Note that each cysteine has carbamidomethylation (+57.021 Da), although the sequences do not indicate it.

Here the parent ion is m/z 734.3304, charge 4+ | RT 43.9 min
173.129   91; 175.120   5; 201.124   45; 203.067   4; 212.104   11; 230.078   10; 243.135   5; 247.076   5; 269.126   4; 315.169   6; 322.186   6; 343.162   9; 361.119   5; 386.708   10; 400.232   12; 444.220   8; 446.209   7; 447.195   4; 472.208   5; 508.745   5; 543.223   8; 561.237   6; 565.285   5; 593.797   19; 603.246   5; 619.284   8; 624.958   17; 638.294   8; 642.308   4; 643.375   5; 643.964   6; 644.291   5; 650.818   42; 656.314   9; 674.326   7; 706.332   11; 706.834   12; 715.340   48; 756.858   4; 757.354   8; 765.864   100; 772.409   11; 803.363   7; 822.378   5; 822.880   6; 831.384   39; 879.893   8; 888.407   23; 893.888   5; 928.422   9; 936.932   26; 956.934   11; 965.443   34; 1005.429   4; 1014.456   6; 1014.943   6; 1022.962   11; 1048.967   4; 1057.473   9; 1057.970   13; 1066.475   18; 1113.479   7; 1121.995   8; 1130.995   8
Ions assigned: 175.120 y1, 400.232 y3, 322.186 y5^2+, 772.409 y6, 386.708 y6^2+, 444.220 y7^2+, 508.745 y8^2+, 565.285 y9^2+, 593.797 y10^2+, 650.818 y11^2+, 715.340 y12^2+, 765.864 y13^2+, 831.384 y14^2+, 888.407 y15^2+, 936.932 y16^2+, 624.958 y16^3+, 965.443 y17^2+, 643.964 y17^3+, 1022.962 y18^2+, 1066.475 y19^2+, 1130.995 y20^2+, 201.124 b2, 447.195 b4, 561.237 b6, 674.326 b7, 803.363 b8, 1005.429 b10, 642.308 y11-NH3^2+, 706.332 y12-H2O^2+, 756.858 y13-H2O^2+, 757.354 y13-NH3^2+, 822.378 y14-H2O^2+, 879.893 y15-NH3^2+, 928.422 y16-NH3^2+, 956.934 y17-NH3^2+, 1057.473 y19-H2O^2+, 1057.970 y19-NH3^2+, 1121.995 y20-H2O^2+, 543.223 b6-H2O, 656.314 b7-H2O, 173.129 a2, 203.067 int(SD), 212.104 int(PN), 230.078 int(DGG), 243.135 int(LE), 247.076 int(MD), 269.126 int(GPN), 343.162 int(DGGL), 361.119 int(MDGG), 706.834 y12-H2O^2+ 13C, 822.880 y14-H2O^2+ 13C
Sequence: TVMDGGLESDGPNMTENGLEDESRPQR (99%)
Chemical formula: C116H188N36O49S2
Error: +5.4 ppm
Share of listed intensity explained: 91%
Cleavages seen: 21 of 26
Order not shown by the fragments: T1-V2, M3-D4, S23-R24, P25-Q26

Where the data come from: Species: Homo sapiens. Enzyme used for proteolysis: trypsin. Fragmentation was carried out by HCD.